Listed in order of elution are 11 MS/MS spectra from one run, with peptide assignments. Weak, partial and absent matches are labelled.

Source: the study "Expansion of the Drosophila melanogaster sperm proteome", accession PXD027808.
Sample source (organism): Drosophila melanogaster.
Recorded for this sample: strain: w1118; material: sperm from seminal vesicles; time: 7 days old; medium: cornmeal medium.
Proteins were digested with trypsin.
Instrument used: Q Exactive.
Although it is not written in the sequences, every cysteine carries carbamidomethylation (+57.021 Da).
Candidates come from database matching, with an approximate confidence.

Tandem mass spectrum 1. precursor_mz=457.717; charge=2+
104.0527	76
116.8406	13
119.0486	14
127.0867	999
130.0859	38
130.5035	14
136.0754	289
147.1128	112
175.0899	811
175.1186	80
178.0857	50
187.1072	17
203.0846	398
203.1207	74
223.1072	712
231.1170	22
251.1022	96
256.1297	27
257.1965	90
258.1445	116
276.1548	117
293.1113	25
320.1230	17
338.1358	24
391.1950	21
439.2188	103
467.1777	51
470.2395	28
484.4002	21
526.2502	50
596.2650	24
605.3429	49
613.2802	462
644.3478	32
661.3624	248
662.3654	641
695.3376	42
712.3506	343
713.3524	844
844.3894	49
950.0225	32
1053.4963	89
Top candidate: AMVSSYEK (prob. 99%)
Organism: Drosophila melanogaster
Measured neutral mass: 913.419 Da
Assignments:
  104.0527 immonium M
  130.0859 y1-17
  136.0754 immonium Y
  147.1128 y1
  175.0899 a2
  187.1072 int. VS
  203.0846 b2
  203.1207 int. MV-28
  223.1072 int. SY-28
  231.1170 int. MV
  251.1022 int. SY
  258.1445 y2-18
  276.1548 y2
  293.1113 int. YE
  320.1230 int. SSY-18
  338.1358 int. SSY
  439.2188 y3
  467.1777 int. SSYE
  526.2502 y4
  613.2802 y5
  712.3506 y6

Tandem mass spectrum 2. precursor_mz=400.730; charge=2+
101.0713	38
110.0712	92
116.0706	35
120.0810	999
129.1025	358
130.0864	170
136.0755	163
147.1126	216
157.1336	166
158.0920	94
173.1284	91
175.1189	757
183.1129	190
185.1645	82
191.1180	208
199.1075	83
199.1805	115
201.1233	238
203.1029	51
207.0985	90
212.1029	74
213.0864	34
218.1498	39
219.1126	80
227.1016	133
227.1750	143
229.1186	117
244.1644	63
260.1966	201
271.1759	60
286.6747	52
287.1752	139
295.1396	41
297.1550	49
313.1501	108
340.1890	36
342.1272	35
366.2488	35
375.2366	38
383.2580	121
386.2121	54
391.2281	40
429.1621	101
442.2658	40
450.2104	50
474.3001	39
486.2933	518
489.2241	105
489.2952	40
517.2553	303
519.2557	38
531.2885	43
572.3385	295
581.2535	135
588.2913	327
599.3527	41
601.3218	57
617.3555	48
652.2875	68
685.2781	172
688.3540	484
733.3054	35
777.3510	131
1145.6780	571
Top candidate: LDPNTIK (prob. 80%)
Measured neutral mass: 799.445 Da
Assignments:
  129.1025 y1-18
  130.0864 y1-17
  147.1126 y1
  201.1233 a2
  229.1186 b2
  260.1966 y2
  286.6747 y5^2
  572.3385 y5

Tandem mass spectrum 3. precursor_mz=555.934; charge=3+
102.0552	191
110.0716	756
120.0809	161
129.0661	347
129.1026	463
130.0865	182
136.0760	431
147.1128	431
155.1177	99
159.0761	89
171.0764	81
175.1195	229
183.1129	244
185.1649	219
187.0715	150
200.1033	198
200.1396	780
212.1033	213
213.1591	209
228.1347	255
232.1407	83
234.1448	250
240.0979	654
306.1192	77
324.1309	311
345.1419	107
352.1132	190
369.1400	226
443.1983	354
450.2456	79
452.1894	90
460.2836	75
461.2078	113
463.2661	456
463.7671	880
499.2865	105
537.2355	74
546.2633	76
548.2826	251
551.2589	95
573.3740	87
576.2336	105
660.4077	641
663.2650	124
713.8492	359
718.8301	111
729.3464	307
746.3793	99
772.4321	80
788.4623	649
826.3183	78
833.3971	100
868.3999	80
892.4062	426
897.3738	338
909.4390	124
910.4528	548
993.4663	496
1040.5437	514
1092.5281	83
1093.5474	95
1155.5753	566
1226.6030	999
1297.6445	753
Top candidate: (-17.03)-QQEAADAHDRDVLSK (prob. 99%)
Organism: Drosophila melanogaster
Measured neutral mass: 1664.780 Da
Assignments:
  102.0552 immonium E
  110.0716 immonium H
  129.1026 y1-18
  130.0865 y1-17
  147.1128 y1
  212.1033 a2
  234.1448 y2
  240.0979 b2
  324.1309 int. DAH
  352.1132 b3-17
  369.1400 b3
  713.8492 y13^2
  833.3971 parent^2
  1040.5437 y9
  1155.5753 y10
  1226.6030 y11
  1297.6445 y12

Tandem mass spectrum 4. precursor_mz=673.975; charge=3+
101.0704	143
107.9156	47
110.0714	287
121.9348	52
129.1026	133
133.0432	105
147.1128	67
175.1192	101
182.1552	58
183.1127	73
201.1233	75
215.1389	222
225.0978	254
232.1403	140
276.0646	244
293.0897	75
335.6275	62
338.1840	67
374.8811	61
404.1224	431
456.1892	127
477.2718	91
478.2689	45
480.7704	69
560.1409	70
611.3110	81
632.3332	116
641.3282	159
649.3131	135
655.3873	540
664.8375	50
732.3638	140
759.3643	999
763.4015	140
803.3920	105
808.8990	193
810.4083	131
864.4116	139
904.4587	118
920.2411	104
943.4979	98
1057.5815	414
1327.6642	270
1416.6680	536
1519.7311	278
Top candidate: CDQVTGQCQCKPNVIGR (prob. 99%)
Organism: Drosophila melanogaster
Measured neutral mass: 2018.903 Da
Assignments:
  101.0704 immonium Q
  133.0432 a1
  175.1192 y1
  183.1127 int. VT-18
  201.1233 int. VT
  232.1403 y2
  276.0646 b2
  404.1224 b3
  655.3873 y6
  759.3643 y13^2
  808.8990 y14^2
  864.4116 y15-17^2
  943.4979 y8
  1416.6680 y12

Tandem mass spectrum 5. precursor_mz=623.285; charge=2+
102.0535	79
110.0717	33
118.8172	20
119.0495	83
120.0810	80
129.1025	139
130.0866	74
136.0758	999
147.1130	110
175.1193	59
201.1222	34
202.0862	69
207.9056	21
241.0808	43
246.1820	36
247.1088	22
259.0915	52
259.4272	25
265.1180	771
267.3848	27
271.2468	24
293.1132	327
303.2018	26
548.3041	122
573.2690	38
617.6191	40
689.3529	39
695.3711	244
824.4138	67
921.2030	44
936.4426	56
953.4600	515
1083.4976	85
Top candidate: YEEEFSNTVK (prob. 99%)
Organism: Drosophila melanogaster
Measured neutral mass: 1244.555 Da
Assignments:
  102.0535 immonium E
  120.0810 immonium F
  129.1025 y1-18
  130.0866 y1-17
  136.0758 immonium Y
  147.1130 y1
  201.1222 int. TV
  241.0808 int. EE-18
  246.1820 y2
  259.0915 int. EE
  265.1180 a2
  293.1132 b2
  548.3041 y5
  695.3711 y6
  824.4138 y7
  953.4600 y8

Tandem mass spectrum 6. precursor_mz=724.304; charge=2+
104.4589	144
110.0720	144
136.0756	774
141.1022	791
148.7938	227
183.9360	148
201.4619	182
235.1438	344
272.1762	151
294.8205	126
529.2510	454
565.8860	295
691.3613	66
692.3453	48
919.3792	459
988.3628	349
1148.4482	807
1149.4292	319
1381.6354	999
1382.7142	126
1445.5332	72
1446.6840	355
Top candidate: IWNDTECPPCR (prob. 90%)
Measured neutral mass: 1446.593 Da
Assignments:
  272.1762 a2
  529.2510 b4
  919.3792 b7
  1148.4482 y9

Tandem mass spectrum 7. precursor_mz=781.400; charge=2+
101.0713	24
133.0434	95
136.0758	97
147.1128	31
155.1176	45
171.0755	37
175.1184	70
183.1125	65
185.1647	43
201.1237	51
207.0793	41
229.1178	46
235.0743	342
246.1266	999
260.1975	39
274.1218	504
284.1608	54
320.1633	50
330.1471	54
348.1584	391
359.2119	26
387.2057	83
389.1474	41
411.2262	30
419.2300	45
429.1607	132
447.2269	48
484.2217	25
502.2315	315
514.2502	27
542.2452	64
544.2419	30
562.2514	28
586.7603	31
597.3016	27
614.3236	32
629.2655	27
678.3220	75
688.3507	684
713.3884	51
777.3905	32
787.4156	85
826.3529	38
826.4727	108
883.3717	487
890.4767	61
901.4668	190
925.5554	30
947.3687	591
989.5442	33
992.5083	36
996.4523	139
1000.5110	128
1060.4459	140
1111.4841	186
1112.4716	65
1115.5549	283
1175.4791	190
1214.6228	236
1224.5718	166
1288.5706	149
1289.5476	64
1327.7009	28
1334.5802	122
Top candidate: M(+15.99)SLVDVNVPSEDIK (prob. 90%)
Organism: Drosophila melanogaster
Measured neutral mass: 1560.785 Da
Assignments:
  147.1128 y1
  171.0755 b2-64
  207.0793 a2
  235.0743 b2
  260.1975 y2
  284.1608 b3-64
  320.1633 a3
  330.1471 b3-18
  348.1584 b3
  419.2300 a4
  429.1607 int. PSED
  447.2269 b4
  542.2452 int. PSEDI
  544.2419 b5-18
  562.2514 b5
  688.3507 y6
  787.4156 y7
  901.4668 y8
  1115.5549 y10
  1214.6228 y11
  1327.7009 y12
Apparently also in the isolation window: CIIDIGTCSGYM(+15.99)R, charge 2, m/z 781.34; its peaks: y1 175.1184, b2 274.1218, b3 387.2057, b4 502.2315, y5 629.2655, y8 947.3687, y9 1060.4459, y10 1175.4791, y11 1288.5706

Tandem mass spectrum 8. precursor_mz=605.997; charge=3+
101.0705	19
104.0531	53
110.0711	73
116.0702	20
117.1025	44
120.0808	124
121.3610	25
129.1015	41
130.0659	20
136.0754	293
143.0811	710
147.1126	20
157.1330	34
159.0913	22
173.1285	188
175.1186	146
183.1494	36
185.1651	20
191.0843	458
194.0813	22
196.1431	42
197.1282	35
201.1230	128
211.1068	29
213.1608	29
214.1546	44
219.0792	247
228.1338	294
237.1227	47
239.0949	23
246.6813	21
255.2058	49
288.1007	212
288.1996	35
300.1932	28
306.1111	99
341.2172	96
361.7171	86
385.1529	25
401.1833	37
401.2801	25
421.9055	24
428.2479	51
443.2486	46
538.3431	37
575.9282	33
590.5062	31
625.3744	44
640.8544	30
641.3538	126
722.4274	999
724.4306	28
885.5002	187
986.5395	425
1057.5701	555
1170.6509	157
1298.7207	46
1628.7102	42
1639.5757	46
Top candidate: SMSIVQLATYPSHLIR (prob. 99%)
Organism: Drosophila melanogaster
Measured neutral mass: 1814.969 Da
Assignments:
  101.0705 immonium Q
  104.0531 immonium M
  110.0711 immonium H
  136.0754 immonium Y
  173.1285 int. SI-28
  175.1186 y1
  185.1651 int. IV-28
  191.0843 a2
  201.1230 int. SI
  213.1608 int. IV
  219.0792 b2
  228.1338 int. VQ
  288.1007 b3-18
  288.1996 y2
  306.1111 b3
  341.2172 int. IVQ
  361.7171 y6^2
  401.1833 b4-18
  401.2801 y3
  428.2479 int. SIVQ
  443.2486 y7^2
  538.3431 y4
  625.3744 y5
  640.8544 y11-18^2
  641.3538 y11-17^2
  722.4274 y6
  885.5002 y7
  986.5395 y8
  1057.5701 y9
  1170.6509 y10
  1298.7207 y11

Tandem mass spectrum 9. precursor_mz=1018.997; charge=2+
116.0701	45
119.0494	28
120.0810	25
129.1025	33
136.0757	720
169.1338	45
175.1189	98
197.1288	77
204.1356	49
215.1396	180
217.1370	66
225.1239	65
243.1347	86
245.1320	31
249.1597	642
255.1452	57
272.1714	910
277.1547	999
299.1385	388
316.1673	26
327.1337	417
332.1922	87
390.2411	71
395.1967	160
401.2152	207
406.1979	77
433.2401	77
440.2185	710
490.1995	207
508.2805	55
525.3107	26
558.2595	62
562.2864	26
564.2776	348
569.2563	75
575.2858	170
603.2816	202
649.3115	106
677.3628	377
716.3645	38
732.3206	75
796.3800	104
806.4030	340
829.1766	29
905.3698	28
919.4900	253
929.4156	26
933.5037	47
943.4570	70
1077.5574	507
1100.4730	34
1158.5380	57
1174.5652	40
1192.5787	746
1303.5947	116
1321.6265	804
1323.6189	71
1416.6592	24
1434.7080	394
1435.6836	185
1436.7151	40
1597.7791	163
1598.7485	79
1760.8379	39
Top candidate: IYYYLEDGTLEIYEPR (prob. 99%)
Measured neutral mass: 2035.979 Da
Assignments:
  136.0757 immonium Y
  175.1189 y1
  197.1288 int. TL-18
  215.1396 int. TL
  225.1239 int. LE-18
  243.1347 int. LE
  249.1597 a2
  255.1452 y2-17
  272.1714 y2
  277.1547 b2
  299.1385 int. YY-28
  327.1337 int. YY
  401.2152 y3
  406.1979 int. YLE
  440.2185 b3
  490.1995 int. YYY
  564.2776 y4
  569.2563 int. YYLE
  575.2858 a4
  603.2816 b4
  677.3628 y5
  716.3645 b5
  806.4030 y6
  919.4900 y7
  1077.5574 y9
  1174.5652 y10-18
  1192.5787 y10
  1321.6265 y11
  1434.7080 y12
  1597.7791 y13
  1760.8379 y14

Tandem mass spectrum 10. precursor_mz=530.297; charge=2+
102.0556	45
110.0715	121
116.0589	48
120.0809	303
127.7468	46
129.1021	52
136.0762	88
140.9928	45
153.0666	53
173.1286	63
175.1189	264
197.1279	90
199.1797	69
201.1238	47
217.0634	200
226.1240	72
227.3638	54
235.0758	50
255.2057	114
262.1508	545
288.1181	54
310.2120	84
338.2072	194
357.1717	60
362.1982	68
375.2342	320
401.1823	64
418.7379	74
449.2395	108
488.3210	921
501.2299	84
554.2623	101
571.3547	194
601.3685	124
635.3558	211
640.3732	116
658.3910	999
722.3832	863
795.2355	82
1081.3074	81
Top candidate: (-17.03)-QLISM(+15.99)LISR (prob. 99%)
Organism: Drosophila melanogaster
Measured neutral mass: 1058.579 Da
Assignments:
  173.1286 int. IS-28
  175.1189 y1
  197.1279 a2
  201.1238 int. IS
  217.0634 int. SM(+15.99)-18
  235.0758 int. SM(+15.99)
  262.1508 y2
  310.2120 a3
  338.2072 b3
  375.2342 y3
  488.3210 y4
  554.2623 b5-18
  571.3547 y5-64
  635.3558 y5
  658.3910 y6-64
  722.3832 y6

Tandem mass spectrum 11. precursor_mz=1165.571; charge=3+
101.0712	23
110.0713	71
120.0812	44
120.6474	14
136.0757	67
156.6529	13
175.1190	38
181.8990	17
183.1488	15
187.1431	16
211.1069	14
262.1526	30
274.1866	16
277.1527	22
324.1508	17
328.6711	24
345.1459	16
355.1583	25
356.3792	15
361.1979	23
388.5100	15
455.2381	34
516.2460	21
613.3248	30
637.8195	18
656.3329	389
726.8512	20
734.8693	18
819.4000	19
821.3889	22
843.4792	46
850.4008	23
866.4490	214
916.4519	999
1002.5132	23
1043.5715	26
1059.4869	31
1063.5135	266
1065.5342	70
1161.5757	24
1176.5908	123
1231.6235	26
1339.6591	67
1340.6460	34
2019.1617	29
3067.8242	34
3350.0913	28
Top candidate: FGHLSNPLPFGVDASLSDDSVYLFPYPPEASR (prob. 90%)
Organism: Drosophila melanogaster
Measured neutral mass: 3493.691 Da
Assignments:
  110.0713 immonium H
  120.0812 immonium F
  136.0757 immonium Y
  175.1190 y1
  262.1526 y2
  277.1527 int. YL
  324.1508 b3-18
  328.6711 y6^2
  455.2381 b4
  516.2460 int. PFGVD
  656.3329 y6
  819.4000 y7
  866.4490 b8
  916.4519 y8
  1063.5135 y9
  1176.5908 y10
  1339.6591 y11